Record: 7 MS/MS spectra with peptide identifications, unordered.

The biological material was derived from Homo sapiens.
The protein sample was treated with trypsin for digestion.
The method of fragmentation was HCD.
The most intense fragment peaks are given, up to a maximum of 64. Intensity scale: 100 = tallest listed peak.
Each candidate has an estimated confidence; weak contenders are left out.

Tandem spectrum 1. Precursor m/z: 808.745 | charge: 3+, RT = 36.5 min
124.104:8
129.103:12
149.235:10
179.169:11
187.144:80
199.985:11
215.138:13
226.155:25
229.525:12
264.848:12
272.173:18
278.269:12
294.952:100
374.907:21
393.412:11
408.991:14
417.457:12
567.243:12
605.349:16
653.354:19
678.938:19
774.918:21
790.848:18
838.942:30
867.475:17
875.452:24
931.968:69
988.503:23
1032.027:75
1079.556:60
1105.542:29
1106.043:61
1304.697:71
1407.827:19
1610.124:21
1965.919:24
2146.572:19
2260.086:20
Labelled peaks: 272.173 -> y2 +PR | 867.475 -> y8 | 1079.556 -> y10 +PD | 1304.697 -> y12 +PK | 838.942 -> y16 2+ | 931.968 -> y18 2+ +DA | 988.503 -> y19 2+ +L | 1032.027 -> y20 2+ +S | 1105.542 -> y21 2+ +M[Oxidation] | 215.138 -> b2 +TL | 187.144 -> a2 | 226.155 -> int. PK | 1106.043 -> y21 2+ M+1
Proposed sequence: TLM[Oxidation]SLDAEGSVPKPDAPVQAEPR
Conf.: 90%

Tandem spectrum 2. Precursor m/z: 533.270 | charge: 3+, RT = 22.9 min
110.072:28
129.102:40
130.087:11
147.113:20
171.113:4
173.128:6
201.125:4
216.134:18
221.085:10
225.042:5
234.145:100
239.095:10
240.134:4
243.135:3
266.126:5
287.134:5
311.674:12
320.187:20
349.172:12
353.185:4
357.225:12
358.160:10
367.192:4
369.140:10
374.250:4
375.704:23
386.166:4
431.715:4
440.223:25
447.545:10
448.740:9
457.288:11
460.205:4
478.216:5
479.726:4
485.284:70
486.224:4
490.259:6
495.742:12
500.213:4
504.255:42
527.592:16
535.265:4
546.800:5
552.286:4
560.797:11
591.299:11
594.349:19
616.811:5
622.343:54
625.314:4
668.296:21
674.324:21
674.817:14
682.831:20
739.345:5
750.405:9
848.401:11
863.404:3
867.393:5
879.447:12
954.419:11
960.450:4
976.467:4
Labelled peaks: 147.113 -> y1 +K | 234.145 -> y2 +S | 349.172 -> y3 +D | 478.216 -> y4 +E | 591.299 -> y5 +L | 848.401 -> y7 +EQ | 976.467 -> y8 +Q | 357.225 -> b3 +RSL | 485.284 -> b4 +Q | 622.343 -> b5 +H | 311.674 -> b5 2+ | 750.405 -> b6 +Q | 375.704 -> b6 2+ | 879.447 -> b7 +E | 440.223 -> b7 2+ | 504.255 -> b8 2+ +Q | 560.797 -> b9 2+ +L | 625.314 -> b10 2+ +E | 682.831 -> b11 2+ +D | 129.102 -> y1-H2O | 130.087 -> y1-NH3 | 216.134 -> y2-H2O | 460.205 -> y4-H2O | 479.726 -> y8-H2O 2+ | 367.192 -> b6-NH3 2+ | 431.715 -> b7-NH3 2+ | 495.742 -> b8-NH3 2+ | 552.286 -> b9-NH3 2+ | 616.811 -> b10-NH3 2+ | 674.324 -> b11-NH3 2+ | 457.288 -> a4 | 594.349 -> a5 | 527.592 -> parent-NH3 3+ | 173.128 -> int. SL-CO | 201.125 -> int. SL | 243.135 -> int. LE | 266.126 -> int. QH | 358.160 -> int. LED | 386.166 -> int. QEQ | 110.072 -> H immonium
Proposed sequence: RSLQHQEQLEDSK
Conf.: 99%

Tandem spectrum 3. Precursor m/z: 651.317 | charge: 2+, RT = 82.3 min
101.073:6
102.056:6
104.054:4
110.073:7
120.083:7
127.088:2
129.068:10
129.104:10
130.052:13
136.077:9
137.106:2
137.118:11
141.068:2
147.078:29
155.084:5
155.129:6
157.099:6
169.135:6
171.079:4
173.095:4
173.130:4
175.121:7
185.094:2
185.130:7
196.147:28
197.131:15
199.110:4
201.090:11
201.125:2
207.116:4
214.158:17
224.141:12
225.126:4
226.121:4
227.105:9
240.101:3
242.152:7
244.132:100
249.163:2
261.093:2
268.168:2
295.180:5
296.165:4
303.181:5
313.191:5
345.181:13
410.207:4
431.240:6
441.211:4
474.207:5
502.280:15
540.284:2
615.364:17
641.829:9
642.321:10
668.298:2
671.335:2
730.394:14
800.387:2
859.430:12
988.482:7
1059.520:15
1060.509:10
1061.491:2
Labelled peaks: 175.121 -> y1 +R | 303.181 -> y2 +Q | 431.240 -> y3 +Q | 502.280 -> y4 +A | 615.364 -> y5 +L | 730.394 -> y6 +D | 859.430 -> y7 +E | 988.482 -> y8 +E | 1059.520 -> y9 +A | 242.152 -> b2 +QL | 313.191 -> b3 +A | 224.141 -> b2-H2O | 225.126 -> b2-NH3 | 295.180 -> b3-H2O | 296.165 -> b3-NH3 | 668.298 -> b6-H2O | 101.073 -> a1 | 214.158 -> a2 | 641.829 -> parent-H2O 2+ | 642.321 -> parent-NH3 2+ | 102.056 -> E immonium
Proposed sequence: QLAEEDLAQQR with an M+1 precursor
Conf.: 90%

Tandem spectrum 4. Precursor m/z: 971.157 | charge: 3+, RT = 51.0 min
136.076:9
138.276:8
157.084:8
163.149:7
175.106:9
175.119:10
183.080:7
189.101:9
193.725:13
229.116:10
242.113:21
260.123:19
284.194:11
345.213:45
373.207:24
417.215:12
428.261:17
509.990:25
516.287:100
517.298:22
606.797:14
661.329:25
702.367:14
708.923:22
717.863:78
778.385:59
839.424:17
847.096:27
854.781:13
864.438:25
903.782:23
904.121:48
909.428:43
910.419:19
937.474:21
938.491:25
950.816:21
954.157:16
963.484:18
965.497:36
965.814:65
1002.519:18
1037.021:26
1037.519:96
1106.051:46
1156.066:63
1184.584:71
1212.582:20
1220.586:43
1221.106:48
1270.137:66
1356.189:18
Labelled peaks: 175.119 -> y1 +R | 417.215 -> y4 +GGQ | 516.287 -> y5 +V | 778.385 -> y7 +FD | 909.428 -> y8 +M | 1037.519 -> y9 +K | 1184.584 -> y10 +F | 661.329 -> y11 2+ +H | 717.863 -> y12 2+ +L | 963.484 -> y16 2+ | 1037.021 -> y17 2+ +F | 1156.066 -> y19 2+ +TH | 1220.586 -> y20 2+ +E | 1270.137 -> y21 2+ +V | 937.474 -> y24 3+ +TGI | 260.123 -> b3 +TTG | 373.207 -> b4 +I | 702.367 -> b7 +VET | 839.424 -> b8 +H | 864.438 -> b15 2+ | 242.113 -> b3-H2O | 175.106 -> a2 | 345.213 -> a4 | 965.497 -> parent-NH3 3+ | 229.116 -> int. VE
Proposed sequence: TTGIVETHFTFKDLHFKMFDVGGQR
Conf.: 99%

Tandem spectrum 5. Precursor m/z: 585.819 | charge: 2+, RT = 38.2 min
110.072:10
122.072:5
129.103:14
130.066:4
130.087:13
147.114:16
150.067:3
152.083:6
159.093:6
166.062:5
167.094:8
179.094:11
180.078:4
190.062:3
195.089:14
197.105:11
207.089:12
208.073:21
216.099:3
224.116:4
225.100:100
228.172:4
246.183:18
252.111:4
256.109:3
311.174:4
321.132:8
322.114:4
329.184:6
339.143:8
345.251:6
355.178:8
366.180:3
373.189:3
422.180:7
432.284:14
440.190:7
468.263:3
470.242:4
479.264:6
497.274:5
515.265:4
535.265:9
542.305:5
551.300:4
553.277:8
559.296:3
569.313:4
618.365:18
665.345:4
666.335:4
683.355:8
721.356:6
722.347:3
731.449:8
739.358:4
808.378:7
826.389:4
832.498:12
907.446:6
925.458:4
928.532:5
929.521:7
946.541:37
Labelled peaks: 147.114 -> y1 +K | 246.183 -> y2 +V | 345.251 -> y3 +V | 432.284 -> y4 +S | 618.365 -> y5 +W | 731.449 -> y6 +I | 832.498 -> y7 +T | 946.541 -> y8 +N | 542.305 -> y9 2+ +H | 225.100 -> b2 +SH | 339.143 -> b3 +N | 440.190 -> b4 +T | 553.277 -> b5 +I | 739.358 -> b6 +W | 826.389 -> b7 +S | 925.458 -> b8 +V | 129.103 -> y1-H2O | 130.087 -> y1-NH3 | 228.172 -> y2-H2O | 928.532 -> y8-H2O | 929.521 -> y8-NH3 | 207.089 -> b2-H2O | 321.132 -> b3-H2O | 322.114 -> b3-NH3 | 422.180 -> b4-H2O | 535.265 -> b5-H2O | 808.378 -> b7-H2O | 907.446 -> b8-H2O | 197.105 -> a2 | 216.099 -> int. NT | 224.116 -> int. HN-CO | 252.111 -> int. HN | 311.174 -> int. NTI-H2O | 329.184 -> int. NTI | 355.178 -> int. WSV-H2O | 373.189 -> int. WSV | 515.265 -> int. NTIW | 110.072 -> H immonium | 159.093 -> W immonium
Proposed sequence: SHNTIWSVVK
Conf.: 99%

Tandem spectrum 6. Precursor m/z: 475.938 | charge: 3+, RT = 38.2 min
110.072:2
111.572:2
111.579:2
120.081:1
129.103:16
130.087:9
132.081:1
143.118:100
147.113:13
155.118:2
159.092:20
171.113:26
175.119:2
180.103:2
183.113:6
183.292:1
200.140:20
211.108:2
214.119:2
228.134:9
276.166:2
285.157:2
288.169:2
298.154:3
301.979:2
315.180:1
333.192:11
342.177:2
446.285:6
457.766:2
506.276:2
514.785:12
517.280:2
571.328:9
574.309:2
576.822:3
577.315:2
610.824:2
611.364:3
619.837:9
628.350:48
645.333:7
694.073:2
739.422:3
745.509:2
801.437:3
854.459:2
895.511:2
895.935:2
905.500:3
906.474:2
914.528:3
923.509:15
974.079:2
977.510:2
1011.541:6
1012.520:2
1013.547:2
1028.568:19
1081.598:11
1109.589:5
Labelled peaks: 147.113 -> y1 +K | 333.192 -> y2 +W | 517.280 -> y4 +PS | 574.309 -> y5 +G | 645.333 -> y6 +A | 801.437 -> y7 +R | 914.528 -> y8 +L | 457.766 -> y8 2+ | 1028.568 -> y9 +N | 514.785 -> y9 2+ | 571.328 -> y10 2+ +L | 628.350 -> y11 2+ +N | 171.113 -> b2 +AV | 285.157 -> b3 +N | 129.103 -> y1-H2O | 130.087 -> y1-NH3 | 315.180 -> y2-H2O | 1011.541 -> y9-NH3 | 506.276 -> y9-NH3 2+ | 619.837 -> y11-NH3 2+ | 143.118 -> a2 | 200.140 -> int. NL-CO | 214.119 -> int. VN | 228.134 -> int. NL | 342.177 -> int. NLN | 159.092 -> W immonium
Proposed sequence: AVNLNLRAGPSWK
Conf.: 99%

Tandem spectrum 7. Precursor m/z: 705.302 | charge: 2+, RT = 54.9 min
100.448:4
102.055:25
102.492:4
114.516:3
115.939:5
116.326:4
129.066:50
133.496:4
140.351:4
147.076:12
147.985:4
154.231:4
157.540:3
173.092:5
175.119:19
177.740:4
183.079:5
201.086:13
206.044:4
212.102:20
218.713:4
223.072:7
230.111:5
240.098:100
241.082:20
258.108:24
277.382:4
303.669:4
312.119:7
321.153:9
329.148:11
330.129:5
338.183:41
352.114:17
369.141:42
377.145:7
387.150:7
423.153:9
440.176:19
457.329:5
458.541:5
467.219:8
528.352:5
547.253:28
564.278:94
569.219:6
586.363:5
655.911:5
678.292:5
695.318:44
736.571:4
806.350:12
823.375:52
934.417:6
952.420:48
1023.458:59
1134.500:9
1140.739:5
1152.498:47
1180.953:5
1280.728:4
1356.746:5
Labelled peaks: 175.119 -> y1 +R | 338.183 -> y2 +Y | 564.278 -> y4 +PE | 695.318 -> y5 +M | 823.375 -> y6 +Q | 952.420 -> y7 +E | 1023.458 -> y8 +A | 1152.498 -> y9 +E | 258.108 -> b2 +EQ | 387.150 -> b3 +E | 321.153 -> y2-NH3 | 547.253 -> y4-NH3 | 678.292 -> y5-NH3 | 806.350 -> y6-NH3 | 934.417 -> y7-H2O | 240.098 -> b2-H2O | 241.082 -> b2-NH3 | 369.141 -> b3-H2O | 440.176 -> b4-H2O | 569.219 -> b5-H2O | 102.055 -> a1 | 230.111 -> a2 | 173.092 -> int. EA-CO | 201.086 -> int. EA | 312.119 -> int. EAE-H2O | 329.148 -> int. QEA | 330.129 -> int. EAE
Proposed sequence: EQEAEQMPEYR
Conf.: 99%